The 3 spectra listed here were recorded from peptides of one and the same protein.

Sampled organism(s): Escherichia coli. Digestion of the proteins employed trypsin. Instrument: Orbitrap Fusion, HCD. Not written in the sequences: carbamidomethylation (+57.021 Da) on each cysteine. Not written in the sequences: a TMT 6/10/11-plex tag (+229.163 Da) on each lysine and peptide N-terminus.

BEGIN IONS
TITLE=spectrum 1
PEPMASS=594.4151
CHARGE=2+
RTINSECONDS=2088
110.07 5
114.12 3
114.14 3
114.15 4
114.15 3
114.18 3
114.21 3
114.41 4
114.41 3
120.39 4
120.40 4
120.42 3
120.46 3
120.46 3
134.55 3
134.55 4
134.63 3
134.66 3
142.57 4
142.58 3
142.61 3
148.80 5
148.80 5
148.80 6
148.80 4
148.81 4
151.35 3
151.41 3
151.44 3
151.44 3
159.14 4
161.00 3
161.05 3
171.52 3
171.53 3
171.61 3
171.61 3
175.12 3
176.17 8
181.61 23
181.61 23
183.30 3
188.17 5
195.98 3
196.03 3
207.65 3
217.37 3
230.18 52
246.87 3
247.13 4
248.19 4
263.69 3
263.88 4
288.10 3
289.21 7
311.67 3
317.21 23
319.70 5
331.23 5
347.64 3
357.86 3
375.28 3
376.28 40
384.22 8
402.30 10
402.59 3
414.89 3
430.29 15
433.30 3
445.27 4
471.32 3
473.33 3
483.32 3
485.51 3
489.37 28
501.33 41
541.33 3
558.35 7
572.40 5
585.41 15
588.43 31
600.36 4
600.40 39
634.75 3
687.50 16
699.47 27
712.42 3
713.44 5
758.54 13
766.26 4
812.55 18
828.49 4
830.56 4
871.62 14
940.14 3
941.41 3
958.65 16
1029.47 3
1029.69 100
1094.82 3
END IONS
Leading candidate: SLAVVIK
Confidence: 99%
Fragment annotation:
501.33 → b3
376.28 → y1
600.40 → b4
588.43 → y3
489.37 → y2
699.47 → b5
317.21 → b1
812.55 → b6
687.50 → y4
430.29 → b2
585.41 → parent-H2O²⁺
871.62 → y6
758.54 → y5
402.30 → a2
289.21 → a1
572.40 → a4
473.33 → a3
483.32 → b3-H2O

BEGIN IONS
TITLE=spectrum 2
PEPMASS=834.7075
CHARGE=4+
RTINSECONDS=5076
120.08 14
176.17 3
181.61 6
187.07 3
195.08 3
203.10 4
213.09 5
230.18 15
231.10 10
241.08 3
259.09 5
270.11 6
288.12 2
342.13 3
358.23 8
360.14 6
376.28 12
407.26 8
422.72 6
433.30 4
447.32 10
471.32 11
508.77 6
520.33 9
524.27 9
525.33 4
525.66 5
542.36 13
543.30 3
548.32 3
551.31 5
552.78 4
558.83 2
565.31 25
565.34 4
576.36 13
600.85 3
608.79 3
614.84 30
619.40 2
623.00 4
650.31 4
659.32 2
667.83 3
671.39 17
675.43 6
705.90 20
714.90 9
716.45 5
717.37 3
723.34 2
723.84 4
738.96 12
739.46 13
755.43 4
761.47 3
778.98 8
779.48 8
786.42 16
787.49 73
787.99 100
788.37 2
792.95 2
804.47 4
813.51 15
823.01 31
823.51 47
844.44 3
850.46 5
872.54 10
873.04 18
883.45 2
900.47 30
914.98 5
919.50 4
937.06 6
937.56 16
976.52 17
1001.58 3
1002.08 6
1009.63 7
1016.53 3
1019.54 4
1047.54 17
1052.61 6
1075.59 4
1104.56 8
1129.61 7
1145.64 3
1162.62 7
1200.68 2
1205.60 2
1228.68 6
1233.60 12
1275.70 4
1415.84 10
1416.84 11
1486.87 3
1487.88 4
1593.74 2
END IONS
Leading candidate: QLAEDNFGETEEVAPPTLRPVPPVSGK
Confidence: 99%
Fragment annotation:
787.99 → y13²⁺ 13C
787.49 → y13²⁺
823.51 → y14²⁺ 13C
823.01 → y14²⁺
900.47 → b6
873.04 → y15²⁺ 13C
1047.54 → b7
671.39 → b4
786.42 → b5
813.51 → y6
120.08 → Imm-F
739.46 → y12²⁺ 13C
542.36 → b3
1233.60 → b9
376.28 → y1
738.96 → y12²⁺
471.32 → b2
872.54 → y15²⁺
520.33 → y3
779.48 → y13-NH3²⁺ 13C
407.26 → y6²⁺
1104.56 → b8
358.23 → b1
778.98 → y13-NH3²⁺
1009.63 → y8
1002.08 → y17²⁺ 13C
937.06 → y16²⁺
360.14 → int ETE
270.11 → int GET-H2O
716.45 → y5
525.66 → y13³⁺ 13C
1019.54 → a7
433.30 → y2
1275.70 → y22²⁺
525.33 → y13³⁺
565.34 → int PPTLR
342.13 → int ETE-H2O
1001.58 → y17²⁺
288.12 → int GET
619.40 → y4
1205.60 → a9
883.45 → b6-NH3

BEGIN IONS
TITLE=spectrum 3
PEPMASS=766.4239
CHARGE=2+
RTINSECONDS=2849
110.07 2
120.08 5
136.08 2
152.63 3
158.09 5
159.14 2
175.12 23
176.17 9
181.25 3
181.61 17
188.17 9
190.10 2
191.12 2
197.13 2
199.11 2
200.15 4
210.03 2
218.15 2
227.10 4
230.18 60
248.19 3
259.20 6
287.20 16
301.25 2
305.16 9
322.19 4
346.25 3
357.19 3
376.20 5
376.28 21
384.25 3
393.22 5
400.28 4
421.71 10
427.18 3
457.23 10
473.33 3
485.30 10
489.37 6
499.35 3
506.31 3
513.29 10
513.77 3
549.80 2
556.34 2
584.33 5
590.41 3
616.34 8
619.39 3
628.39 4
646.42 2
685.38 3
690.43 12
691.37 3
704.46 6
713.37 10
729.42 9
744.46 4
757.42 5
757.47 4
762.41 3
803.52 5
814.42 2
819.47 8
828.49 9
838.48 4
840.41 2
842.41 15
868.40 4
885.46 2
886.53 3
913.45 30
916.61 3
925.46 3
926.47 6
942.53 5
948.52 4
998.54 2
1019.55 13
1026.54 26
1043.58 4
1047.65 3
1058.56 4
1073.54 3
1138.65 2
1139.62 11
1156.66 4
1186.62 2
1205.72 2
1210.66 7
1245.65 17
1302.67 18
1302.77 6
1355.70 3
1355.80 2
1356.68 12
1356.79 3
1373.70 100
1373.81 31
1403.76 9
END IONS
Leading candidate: GPEAEEALIAFR
Confidence: 99%
Fragment annotation:
913.45 → b7
1026.54 → b8
175.12 → y1
1245.65 → y11
842.41 → b6
1019.55 → y9
690.43 → y6
1139.62 → b9
713.37 → b5
513.29 → b3
485.30 → a3
305.16 → y2-NH3
819.47 → y7
1210.66 → b10
584.33 → b4
376.20 → y3-NH3
393.22 → y3
757.42 → parent-H2O²⁺
158.09 → y1-NH3
120.08 → Imm-F
322.19 → y2
948.52 → y8
685.38 → a5
384.25 → b2
427.18 → int PEAE
506.31 → y4
619.39 → y5
814.42 → a6
998.54 → a8
885.46 → a7

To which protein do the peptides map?
PEP-dependent dihydroxyacetone kinase, phosphoryl donor subunit DhaM (dhaM, P37349).

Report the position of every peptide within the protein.
SLAVVIK (157-163), GPEAEEALIAFR (221-232), QLAEDNFGETEEVAPPTLRPVPPVSGK (233-259).

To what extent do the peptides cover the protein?
10% (46 of 472 residues).